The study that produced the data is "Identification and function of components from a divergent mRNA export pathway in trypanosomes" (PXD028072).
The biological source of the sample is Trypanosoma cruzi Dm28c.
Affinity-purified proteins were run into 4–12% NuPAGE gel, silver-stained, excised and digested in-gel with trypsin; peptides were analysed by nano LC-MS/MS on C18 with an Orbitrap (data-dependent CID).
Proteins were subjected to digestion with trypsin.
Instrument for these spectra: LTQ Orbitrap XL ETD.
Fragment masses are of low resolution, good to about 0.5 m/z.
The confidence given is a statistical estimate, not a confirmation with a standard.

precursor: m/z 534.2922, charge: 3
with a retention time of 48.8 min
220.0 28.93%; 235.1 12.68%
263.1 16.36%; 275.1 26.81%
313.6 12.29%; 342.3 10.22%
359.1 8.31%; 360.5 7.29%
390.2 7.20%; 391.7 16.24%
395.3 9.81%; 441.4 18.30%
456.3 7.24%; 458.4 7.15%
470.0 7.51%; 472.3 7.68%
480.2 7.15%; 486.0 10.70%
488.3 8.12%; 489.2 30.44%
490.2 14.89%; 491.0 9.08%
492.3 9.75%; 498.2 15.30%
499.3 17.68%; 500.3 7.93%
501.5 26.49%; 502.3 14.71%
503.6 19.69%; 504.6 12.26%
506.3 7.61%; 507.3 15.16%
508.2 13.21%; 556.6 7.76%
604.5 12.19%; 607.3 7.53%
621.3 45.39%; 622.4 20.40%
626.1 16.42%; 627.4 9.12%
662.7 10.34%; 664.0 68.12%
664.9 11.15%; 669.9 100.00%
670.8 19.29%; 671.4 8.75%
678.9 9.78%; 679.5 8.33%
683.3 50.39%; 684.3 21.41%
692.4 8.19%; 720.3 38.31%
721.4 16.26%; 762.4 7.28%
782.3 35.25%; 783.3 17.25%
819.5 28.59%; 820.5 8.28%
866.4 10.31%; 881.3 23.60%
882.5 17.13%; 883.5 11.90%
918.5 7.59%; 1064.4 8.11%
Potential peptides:
- (+26.02)-VHMNLVVVGHVDAGK - likely, 75%
Ions assigned: 235.1: a2, 263.1: b2, 275.1: y3, 313.6: y6(2+), 342.3: y7(2+), 360.5: b6(2+), 390.2: y4, 391.7: y8(2+), 441.4: y9(2+), 472.3: y5-NH3, 488.3: b9(2+), 489.2: y5, 604.5: y12(2+), 621.3: b5, 622.4: b5+i, 664.0: b12(2+), 669.9: y13(2+), 683.3: y7, 684.3: y7+i, 692.4: a6, 720.3: b6, 721.4: b6+i, 782.3: y8, 783.3: y8+i, 819.5: b7, 820.5: b7+i, 881.3: y9, 882.5: y9+i, 918.5: b8